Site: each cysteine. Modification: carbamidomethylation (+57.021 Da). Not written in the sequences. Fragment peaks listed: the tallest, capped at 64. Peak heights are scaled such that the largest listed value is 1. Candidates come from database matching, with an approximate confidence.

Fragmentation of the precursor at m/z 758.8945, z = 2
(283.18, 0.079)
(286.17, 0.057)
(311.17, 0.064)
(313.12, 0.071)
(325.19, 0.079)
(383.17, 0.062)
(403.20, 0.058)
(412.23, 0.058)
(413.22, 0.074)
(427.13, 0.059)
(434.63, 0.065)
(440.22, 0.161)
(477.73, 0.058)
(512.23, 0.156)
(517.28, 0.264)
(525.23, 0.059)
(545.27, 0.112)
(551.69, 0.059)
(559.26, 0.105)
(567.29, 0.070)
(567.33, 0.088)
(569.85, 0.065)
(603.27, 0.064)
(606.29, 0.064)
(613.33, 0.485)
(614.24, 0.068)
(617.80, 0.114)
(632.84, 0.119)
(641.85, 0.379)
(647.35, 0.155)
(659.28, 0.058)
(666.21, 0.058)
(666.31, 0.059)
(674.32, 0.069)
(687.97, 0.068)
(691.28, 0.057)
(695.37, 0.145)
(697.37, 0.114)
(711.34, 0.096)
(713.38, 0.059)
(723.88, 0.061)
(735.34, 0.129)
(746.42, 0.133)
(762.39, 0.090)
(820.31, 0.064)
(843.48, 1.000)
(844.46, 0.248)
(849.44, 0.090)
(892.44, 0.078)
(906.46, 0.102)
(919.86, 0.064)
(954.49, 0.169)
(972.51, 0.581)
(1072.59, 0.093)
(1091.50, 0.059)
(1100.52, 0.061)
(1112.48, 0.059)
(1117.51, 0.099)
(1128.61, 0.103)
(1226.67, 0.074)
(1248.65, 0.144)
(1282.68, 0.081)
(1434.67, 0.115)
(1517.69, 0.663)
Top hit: AYGPGVEPVGNVVMK [99%]
Modified residues: none
Formula: C68H109N17O20S
Precursor mass error: -0.7 ppm
Intensity explained: 44%
Backbone bonds with an ion: 7 of 14
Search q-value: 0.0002
From protein: Filamin A (flna, A0A8C9Z0G5)
Residues the ladder does not order: A1-Y2, G5-V6, G10-K15
Peak annotations: 647.35 (y6) | 746.42 (y7) | 843.48 (y8) | 972.51 (y9) | 1128.61 (y11) | 613.33 (y12²⁺) | 1282.68 (y13) | 641.85 (y13²⁺) | 545.27 (b6) | 674.32 (b7) | 954.49 (y9-H2O) | 632.84 (y13-H2O²⁺) | 517.28 (a6) | 311.17 (GPGV internal)

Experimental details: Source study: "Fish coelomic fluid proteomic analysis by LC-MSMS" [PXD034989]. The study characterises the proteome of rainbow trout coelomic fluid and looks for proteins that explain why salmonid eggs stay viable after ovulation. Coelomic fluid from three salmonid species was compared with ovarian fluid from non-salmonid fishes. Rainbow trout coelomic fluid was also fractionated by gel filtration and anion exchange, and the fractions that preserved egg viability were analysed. The enzyme used for digestion was trypsin. Spectra were acquired on timsTOF Pro.